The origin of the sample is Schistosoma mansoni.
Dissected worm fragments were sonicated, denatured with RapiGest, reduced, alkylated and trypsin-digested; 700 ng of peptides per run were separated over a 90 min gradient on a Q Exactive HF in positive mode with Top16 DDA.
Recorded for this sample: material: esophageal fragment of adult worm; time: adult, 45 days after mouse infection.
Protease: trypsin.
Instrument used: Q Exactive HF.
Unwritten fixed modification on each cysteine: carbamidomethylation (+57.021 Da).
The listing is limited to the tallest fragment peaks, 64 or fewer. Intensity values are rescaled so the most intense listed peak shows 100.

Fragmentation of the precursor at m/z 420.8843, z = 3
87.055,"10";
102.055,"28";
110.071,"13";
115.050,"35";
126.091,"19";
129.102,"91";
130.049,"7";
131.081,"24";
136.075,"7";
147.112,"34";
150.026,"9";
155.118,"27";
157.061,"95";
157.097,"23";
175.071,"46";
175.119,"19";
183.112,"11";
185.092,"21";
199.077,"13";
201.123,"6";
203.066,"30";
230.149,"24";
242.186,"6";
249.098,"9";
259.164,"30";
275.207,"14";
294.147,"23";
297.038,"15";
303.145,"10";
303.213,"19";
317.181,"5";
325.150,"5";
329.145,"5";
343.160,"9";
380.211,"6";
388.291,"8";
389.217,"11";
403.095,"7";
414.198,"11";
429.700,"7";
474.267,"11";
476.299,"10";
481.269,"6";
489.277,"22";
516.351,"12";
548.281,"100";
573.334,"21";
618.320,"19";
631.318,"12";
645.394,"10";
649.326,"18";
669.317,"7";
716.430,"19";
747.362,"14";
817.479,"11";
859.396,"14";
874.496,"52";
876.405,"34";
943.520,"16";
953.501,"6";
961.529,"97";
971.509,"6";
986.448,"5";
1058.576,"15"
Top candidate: SDPSGTAEQLKK
Estimated confidence: near certain
PTMs: none
Monoisotopic mass: 1259.6357 Da
Error: -3.7 ppm
Matched intensity: 39%
Bond coverage: 10 of 11
Protein: Putative membrane traffic protein (G4V9S3)
Location: 180-191
Neutral mass: 1259.631 Da
Residues the ladder does not order: S1-D2
Ion assignments:
ion	m/z
y1	147.112
y2	275.207
y3	388.291
y4	516.351
y5	645.394
y6	716.430
y7	817.479
y8	874.496
y9	961.529
y9++	481.269
y10	1058.576
b2	203.066
b10	986.448
y1-H2O	129.102
y9-H2O	943.520
a2	175.071
internal AEQ	329.145
internal PSGT	343.160
internal PSGTA	414.198
Imm-E	102.055